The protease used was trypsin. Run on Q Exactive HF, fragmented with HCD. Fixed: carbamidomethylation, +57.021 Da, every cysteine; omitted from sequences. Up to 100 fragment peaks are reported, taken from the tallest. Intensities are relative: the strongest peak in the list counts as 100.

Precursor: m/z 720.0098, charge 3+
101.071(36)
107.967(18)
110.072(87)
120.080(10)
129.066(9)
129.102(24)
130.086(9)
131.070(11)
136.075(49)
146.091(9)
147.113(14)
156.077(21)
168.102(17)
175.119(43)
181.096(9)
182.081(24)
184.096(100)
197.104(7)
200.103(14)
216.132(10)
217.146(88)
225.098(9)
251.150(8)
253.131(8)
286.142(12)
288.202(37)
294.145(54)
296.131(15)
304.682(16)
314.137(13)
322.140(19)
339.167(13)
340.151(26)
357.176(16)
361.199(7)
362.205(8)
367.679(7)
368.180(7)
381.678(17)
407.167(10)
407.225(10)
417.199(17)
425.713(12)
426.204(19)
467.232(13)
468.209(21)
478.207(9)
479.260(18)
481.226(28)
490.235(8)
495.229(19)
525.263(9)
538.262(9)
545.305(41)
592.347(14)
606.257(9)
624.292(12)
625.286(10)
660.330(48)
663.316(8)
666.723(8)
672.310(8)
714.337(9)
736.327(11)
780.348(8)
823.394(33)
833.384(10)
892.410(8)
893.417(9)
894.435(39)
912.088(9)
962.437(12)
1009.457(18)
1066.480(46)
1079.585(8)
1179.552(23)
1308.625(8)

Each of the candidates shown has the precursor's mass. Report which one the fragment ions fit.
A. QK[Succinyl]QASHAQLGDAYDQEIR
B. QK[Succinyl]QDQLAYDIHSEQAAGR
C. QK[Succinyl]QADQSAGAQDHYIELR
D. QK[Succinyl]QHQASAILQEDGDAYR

A (QK[Succinyl]QASHAQLGDAYDQEIR).

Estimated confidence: near certain, 99%
Assignments:
m/z 101.07: a1
m/z 110.07: immonium H
m/z 136.08: immonium Y
m/z 175.12: y1
m/z 197.10: internal-SH-CO
m/z 200.10: internal-QA
m/z 225.10: internal-SH
m/z 288.20: y2
m/z 339.17: b2-H2O
m/z 340.15: b2-NH3
m/z 357.18: b2
m/z 381.68: b6-H2O++
m/z 417.20: b7-H2O++
m/z 426.20: b7++
m/z 467.23: b3-H2O
m/z 468.21: b3-NH3
m/z 481.23: b8-H2O++
m/z 490.24: b8++
m/z 538.26: b4-H2O
m/z 545.31: y4
m/z 624.29: b11-NH3++
m/z 625.29: b5-H2O
m/z 660.33: y5
m/z 714.34: parent-NH3+++
m/z 823.39: y6
m/z 833.38: b7-H2O
m/z 892.41: y16-H2O++
m/z 894.44: y7
m/z 962.44: b8-NH3
m/z 1009.46: y8
m/z 1066.48: y9
m/z 1179.55: y10